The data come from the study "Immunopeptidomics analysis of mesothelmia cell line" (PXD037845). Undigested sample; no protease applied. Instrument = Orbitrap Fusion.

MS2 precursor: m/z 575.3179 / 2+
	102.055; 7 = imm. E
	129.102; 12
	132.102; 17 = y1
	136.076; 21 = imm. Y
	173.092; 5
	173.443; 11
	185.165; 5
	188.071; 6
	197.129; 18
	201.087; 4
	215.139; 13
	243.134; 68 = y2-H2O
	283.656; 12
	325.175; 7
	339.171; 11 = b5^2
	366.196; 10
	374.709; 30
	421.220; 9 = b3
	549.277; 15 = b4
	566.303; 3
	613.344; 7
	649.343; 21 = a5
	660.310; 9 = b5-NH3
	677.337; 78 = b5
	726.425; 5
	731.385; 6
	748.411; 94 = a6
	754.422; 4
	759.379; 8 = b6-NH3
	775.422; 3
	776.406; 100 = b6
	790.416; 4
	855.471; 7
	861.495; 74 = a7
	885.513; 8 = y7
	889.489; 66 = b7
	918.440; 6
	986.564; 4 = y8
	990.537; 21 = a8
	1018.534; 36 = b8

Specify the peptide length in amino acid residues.
9 residues long.

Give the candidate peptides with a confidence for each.
YTRQQVLEL (prob. 99%)